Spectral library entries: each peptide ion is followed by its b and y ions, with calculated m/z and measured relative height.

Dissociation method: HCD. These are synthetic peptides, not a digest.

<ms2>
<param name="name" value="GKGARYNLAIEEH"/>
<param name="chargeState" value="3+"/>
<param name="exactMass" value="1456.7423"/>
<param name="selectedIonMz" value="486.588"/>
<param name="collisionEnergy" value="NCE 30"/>
<Mz>156.077 186.124 285.119 299.645 374.198 414.162 430.741 466.259 522.801 527.246 572.791 587.322 598.283 608.309 636.820 711.367 747.390 860.474 931.511</Mz>
<abundance>0.520 0.150 0.150 0.020 0.070 0.120 0.130 0.130 0.030 0.160 0.030 0.060 0.130 0.070 1.000 0.030 0.080 0.090 0.050</abundance>
<label>"y1" "b2" "y2" "y5++" "b7++" "y3" "b8++" "b9++" "b10++" "y4" "y9++" "b11++" "y5" "y10++" "y11++" "y6" "b7" "b8" "b9"</label>
</ms2>

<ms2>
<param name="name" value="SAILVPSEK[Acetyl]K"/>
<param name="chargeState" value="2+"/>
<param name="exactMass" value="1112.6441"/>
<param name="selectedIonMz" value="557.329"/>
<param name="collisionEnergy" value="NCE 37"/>
<Mz>147.113 159.076 272.160 315.676 317.218 385.245 446.261 484.313 533.293 630.346 729.414 842.498 955.582</Mz>
<abundance>0.020 0.120 0.570 0.050 0.280 0.150 0.060 0.010 0.110 1.000 0.230 0.110 0.020</abundance>
<label>"y1" "b2" "b3" "y5++" "y2" "b4" "y3" "b5" "y4" "y5" "y6" "y7" "y8"</label>
</ms2>

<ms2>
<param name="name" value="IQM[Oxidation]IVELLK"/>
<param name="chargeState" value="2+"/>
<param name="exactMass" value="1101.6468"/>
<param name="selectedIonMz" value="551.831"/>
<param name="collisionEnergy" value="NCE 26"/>
<Mz>147.113 242.150 260.197 373.281 389.185 431.259 495.289 502.324 601.392 714.476 730.380 861.511 956.549 989.570</Mz>
<abundance>0.190 0.510 0.080 0.090 0.110 0.030 0.350 0.140 0.180 0.260 0.060 1.000 0.060 0.090</abundance>
<label>"y1" "b2" "y2" "y3" "b3" "y7++" "y8++" "y4" "y5" "y6" "b6" "y7" "b8" "y8"</label>
</ms2>

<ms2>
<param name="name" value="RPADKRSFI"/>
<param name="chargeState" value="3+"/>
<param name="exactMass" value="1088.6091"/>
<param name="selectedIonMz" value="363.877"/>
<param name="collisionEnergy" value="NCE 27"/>
<Mz>132.102 254.161 279.170 325.198 325.703 362.714 383.216 406.230 418.735 440.225 467.261 479.764 522.303 568.320 650.398 765.425 836.462 933.515</Mz>
<abundance>0.360 0.090 0.040 0.120 0.410 0.130 0.040 0.220 0.020 1.000 0.120 0.720 0.150 0.010 0.090 0.050 0.020 0.040</abundance>
<label>"y1" "b2" "y2" "b3" "y5++" "b6++" "y6++" "b7++" "y7++" "b4" "y8++" "b8++" "y4" "b5" "y5" "y6" "y7" "y8"</label>
</ms2>

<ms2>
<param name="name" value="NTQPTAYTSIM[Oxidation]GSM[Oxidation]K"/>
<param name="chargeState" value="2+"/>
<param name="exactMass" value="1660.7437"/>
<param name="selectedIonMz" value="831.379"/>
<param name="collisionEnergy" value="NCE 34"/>
<Mz>147.113 216.098 294.148 344.156 381.180 438.202 441.209 525.236 542.257 585.237 613.294 659.805 698.321 785.353 886.401 1049.464 1120.501 1221.549 1318.602</Mz>
<abundance>0.106 1.000 0.234 0.638 0.489 0.575 0.043 0.043 0.021 0.638 0.064 0.170 0.277 0.468 0.702 0.468 0.277 0.213 1.000</abundance>
<label>"y1" "b2" "y2" "b3" "y3" "y4" "b4" "y9++" "b5" "y5" "b6" "y12++" "y6" "y7" "y8" "y9" "y10" "y11" "y12"</label>
</ms2>

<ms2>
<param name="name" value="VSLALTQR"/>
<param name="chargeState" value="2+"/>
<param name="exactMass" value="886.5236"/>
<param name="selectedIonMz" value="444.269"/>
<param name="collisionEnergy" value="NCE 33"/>
<Mz>175.119 187.108 259.158 300.192 303.178 351.219 371.229 404.225 517.309 588.346 701.430 788.462</Mz>
<abundance>0.160 0.200 0.010 0.030 0.050 0.010 0.030 0.260 0.590 1.000 0.630 0.720</abundance>
<label>"y1" "b2" "y4++" "b3" "y2" "y6++" "b4" "y3" "y4" "y5" "y6" "y7"</label>
</ms2>

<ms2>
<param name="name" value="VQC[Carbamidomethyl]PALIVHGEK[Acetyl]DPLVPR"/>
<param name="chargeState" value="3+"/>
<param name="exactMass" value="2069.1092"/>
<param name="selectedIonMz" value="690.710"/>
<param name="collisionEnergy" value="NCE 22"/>
<Mz>228.134 272.172 388.165 581.377 595.320 644.854 701.396 745.377 757.938 793.457 841.983 921.998 986.028 1052.573 1189.632</Mz>
<abundance>0.250 0.020 0.170 0.080 0.020 0.020 0.030 0.030 0.010 0.020 0.730 1.000 0.010 0.010 0.010</abundance>
<label>"b2" "y2" "b3" "y5" "y10++" "y11++" "y12++" "b13++" "y13++" "y14++" "y15++" "y16++" "y17++" "y9" "y10"</label>
</ms2>

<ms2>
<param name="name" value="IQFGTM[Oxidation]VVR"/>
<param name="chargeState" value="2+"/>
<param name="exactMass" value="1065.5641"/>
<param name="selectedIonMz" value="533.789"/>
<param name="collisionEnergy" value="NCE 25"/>
<Mz>175.119 242.150 274.187 373.256 389.218 413.218 477.247 520.291 621.339 678.360 825.429 953.487</Mz>
<abundance>0.050 0.520 0.020 0.010 0.050 0.060 0.060 0.020 0.030 0.260 1.000 0.020</abundance>
<label>"y1" "b2" "y2" "y3" "b3" "y7++" "y8++" "y4" "y5" "y6" "y7" "y8"</label>
</ms2>